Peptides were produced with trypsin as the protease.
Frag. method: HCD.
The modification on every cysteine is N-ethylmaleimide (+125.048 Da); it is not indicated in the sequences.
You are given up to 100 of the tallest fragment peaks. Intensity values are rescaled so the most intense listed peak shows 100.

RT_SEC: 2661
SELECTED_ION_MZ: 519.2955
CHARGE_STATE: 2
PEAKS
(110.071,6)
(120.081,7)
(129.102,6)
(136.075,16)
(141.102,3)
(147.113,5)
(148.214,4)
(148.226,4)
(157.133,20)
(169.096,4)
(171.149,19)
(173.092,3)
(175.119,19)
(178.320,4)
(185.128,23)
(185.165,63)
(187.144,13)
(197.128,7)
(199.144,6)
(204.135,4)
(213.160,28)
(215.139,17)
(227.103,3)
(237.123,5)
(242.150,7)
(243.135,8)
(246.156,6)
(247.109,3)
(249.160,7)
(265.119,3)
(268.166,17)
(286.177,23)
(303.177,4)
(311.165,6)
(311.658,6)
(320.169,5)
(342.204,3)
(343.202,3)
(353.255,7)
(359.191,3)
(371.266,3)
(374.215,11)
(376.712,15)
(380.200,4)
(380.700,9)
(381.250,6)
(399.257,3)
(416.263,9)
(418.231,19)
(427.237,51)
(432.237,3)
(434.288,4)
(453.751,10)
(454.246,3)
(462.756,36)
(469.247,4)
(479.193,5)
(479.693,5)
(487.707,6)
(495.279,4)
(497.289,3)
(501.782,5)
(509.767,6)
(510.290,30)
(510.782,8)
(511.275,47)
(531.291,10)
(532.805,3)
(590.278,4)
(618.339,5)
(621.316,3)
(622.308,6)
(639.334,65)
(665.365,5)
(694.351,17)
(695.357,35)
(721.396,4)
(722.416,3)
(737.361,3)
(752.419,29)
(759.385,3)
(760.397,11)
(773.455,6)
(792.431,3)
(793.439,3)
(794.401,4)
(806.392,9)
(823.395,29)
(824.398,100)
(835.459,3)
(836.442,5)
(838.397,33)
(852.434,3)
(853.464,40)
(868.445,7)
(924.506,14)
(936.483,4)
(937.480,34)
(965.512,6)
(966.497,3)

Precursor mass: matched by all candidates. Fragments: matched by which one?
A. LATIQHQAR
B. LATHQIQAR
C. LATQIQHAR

LATIQHQAR (A). Matched fragment ions of the b and y series: 17 for A, 13 for B and 13 for C.

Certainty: 0.99
Peak annotations:
175.12 y1 +R
246.16 y2 +A
374.22 y3 +Q
511.28 y4 +H
639.33 y5 +Q
320.17 y5++
752.42 y6 +I
376.71 y6++
853.46 y7 +T
427.24 y7++
924.51 y8 +A
462.76 y8++
185.13 b2 +LA
286.18 b3 +T
399.26 b4 +I
792.43 b7 +QHQ
432.24 b8++ +A
622.31 y5-NH3
311.66 y5-NH3++
835.46 y7-H2O
836.44 y7-NH3
418.23 y7-H2O++
453.75 y8-H2O++
454.25 y8-NH3++
268.17 b3-H2O
381.25 b4-H2O
157.13 a2
371.27 a4
510.29 precursor-H2O++
510.78 precursor-NH3++
173.09 int AT
187.14 int TI-CO
197.13 int TI-H2O
215.14 int TI
242.15 int IQ
110.07 immonium H